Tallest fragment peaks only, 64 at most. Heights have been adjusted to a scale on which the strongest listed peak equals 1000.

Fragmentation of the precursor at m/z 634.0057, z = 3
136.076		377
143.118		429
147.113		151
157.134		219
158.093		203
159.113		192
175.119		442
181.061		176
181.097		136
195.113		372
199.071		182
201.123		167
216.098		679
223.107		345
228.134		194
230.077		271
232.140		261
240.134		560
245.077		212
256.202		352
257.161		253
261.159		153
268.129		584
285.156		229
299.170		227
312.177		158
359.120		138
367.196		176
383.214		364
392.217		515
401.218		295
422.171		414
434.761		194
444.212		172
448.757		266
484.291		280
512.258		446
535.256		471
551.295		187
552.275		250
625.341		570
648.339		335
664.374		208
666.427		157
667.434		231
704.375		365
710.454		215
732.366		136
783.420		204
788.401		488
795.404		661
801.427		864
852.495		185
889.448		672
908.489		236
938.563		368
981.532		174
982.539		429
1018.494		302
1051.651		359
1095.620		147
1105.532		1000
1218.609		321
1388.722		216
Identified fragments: 175.119 [y1 +R], 312.177 [y2 +H], 383.214 [y3 +A], 512.258 [y4 +E], 625.341 [y5 +L], 788.401 [y6 +Y], 889.448 [y7 +T], 1018.494 [y8 +E], 1105.532 [y9 +S], 1218.609 [y10 +L], 285.156 [b2 +[Carbamidomethyl]-QV], 268.129 [b2-NH3], 367.196 [b3-NH3], 551.295 [b5-H2O], 552.275 [b5-NH3], 664.374 [b6-H2O], 158.093 [a1], 257.161 [a2], 299.170 [int. QGL], 136.076 [Y immonium]
Match: [Carbamidomethyl]-QVVQGLLSETYLEAHR
How sure: doubtful, 30%
Not ruled out: none of these (leaning, 70%)
Precursor neutral mass: 1898.995 Da

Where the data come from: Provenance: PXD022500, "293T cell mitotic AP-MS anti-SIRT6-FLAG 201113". The specimen is from Homo sapiens. The study asks how SIRT6 and the anaphase-promoting complex (APC/C) regulate each other during mitosis. HEK293T cells stably expressing FLAG-tagged SIRT6 or an empty vector were arrested in mitosis with paclitaxel, and anti-FLAG immunoprecipitates were analysed by affinity purification mass spectrometry to find SIRT6 interaction partners. Sample conditions: strain: HEK293T; material: cells; treatment: paclitaxel (mitotic arrest); time: mitosis; medium: DMEM with 10% fetal bovine serum; extract: anti-FLAG immunoprecipitation, in-gel digest. Digestion protease: trypsin. The instrument in this experiment was Q Exactive HF; ions were fragmented by HCD.